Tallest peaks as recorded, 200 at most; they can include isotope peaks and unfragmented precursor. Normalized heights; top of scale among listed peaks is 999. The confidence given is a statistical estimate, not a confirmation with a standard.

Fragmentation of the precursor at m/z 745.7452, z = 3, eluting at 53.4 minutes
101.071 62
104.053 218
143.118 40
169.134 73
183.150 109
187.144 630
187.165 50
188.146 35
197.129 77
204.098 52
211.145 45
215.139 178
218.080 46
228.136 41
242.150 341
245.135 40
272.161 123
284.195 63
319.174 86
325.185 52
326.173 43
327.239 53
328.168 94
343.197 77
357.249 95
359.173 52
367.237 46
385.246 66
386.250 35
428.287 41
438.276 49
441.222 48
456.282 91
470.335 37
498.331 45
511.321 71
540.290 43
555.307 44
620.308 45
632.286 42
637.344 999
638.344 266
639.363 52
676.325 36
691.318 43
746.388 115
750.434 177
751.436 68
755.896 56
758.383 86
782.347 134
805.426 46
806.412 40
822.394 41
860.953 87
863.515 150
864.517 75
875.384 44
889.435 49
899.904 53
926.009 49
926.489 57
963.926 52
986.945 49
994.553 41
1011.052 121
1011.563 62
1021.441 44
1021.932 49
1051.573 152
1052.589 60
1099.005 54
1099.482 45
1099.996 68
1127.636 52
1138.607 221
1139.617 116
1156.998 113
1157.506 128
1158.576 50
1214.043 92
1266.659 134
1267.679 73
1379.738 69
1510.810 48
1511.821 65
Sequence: TIGLLQVMLQSGMLIPVHER
Assignment confidence: fairly high
Modified residues: none
Calculated monoisotopic mass: 2234.2279 Da
Precursor mass error: -6.3 ppm
Share of listed intensity explained: 67%
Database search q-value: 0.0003
Protein match: DNA mismatch repair protein MutS domain protein (Celly_2831, F0RBJ8)
Position in protein: 354-373
Observed mass: 2234.214 Da
Peak assignments: 441.222 = y3; 540.290 = y4; 637.344 = y5; 319.174 = y5(2+); 750.434 = y6; 863.515 = y7; 994.553 = y8; 1051.573 = y9; 1138.607 = y10; 1266.659 = y11; 1379.738 = y12; 1510.810 = y13; 755.896 = y13(2+); 805.426 = y14(2+); 926.009 = y16(2+); 1011.052 = y18(2+); 215.139 = b2; 272.161 = b3; 385.246 = b4; 498.331 = b5; 620.308 = y5-NH3; 860.953 = y15-NH3(2+); 197.129 = b2-H2O; 367.237 = b4-H2O; 187.144 = a2; 357.249 = a4; 470.335 = a5; 183.150 = internal-IP-CO; 211.145 = internal-IP; 228.136 = internal-QV; 242.150 = internal-LQ; 284.195 = internal-IGL; 359.173 = internal-QVM; 101.071 = immonium Q; 104.053 = immonium M; 188.146 = a2 iso1; 386.250 = b4 iso1; 638.344 = y5 iso1; 751.436 = y6 iso1; 864.517 = y7 iso1; 1139.617 = y10 iso1; 1511.821 = y13 iso1

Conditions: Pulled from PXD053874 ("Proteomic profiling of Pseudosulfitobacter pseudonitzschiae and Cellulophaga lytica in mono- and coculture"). The study's record names Cellulophaga lytica and Pseudosulfitobacter pseudonitzschiae. Conditions of this sample: material: cells from agar colonies; medium: RMAR agar (1.2% agar). Digest: trypsin. The instrument was Orbitrap Exploris 480, and the fragmentation method was HCD.